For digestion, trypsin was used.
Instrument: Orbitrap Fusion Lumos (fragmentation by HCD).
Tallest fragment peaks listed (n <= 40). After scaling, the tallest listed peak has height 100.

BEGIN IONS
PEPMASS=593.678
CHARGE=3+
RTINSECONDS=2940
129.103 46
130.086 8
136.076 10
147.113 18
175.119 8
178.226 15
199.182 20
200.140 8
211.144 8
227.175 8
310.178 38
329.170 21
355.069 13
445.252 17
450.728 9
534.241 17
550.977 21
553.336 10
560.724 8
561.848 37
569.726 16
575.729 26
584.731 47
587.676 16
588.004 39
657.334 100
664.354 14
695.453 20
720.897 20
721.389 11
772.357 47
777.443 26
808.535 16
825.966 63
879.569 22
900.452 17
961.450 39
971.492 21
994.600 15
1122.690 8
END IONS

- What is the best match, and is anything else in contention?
  * KPLIGSVLAKDPDAAQR - 0.99

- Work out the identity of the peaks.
  175.119 y1, 199.182 internal LI-CO, 200.140 internal AK, 211.144 internal PL, 227.175 internal LI, 329.170 y6(2+), 445.252 y4, 450.728 y8(2+), 550.977 y16(3+), 553.336 b11-NH3(2+), 561.848 b11(2+), 587.676 parent-H2O(3+), 588.004 parent-NH3(3+), 657.334 y6, 664.354 y13(2+), 695.453 b7, 720.897 y14(2+), 772.357 y7, 777.443 y15(2+), 808.535 b8, 825.966 y16(2+), 879.569 b9, 900.452 y8, 971.492 y9, 1122.690 b11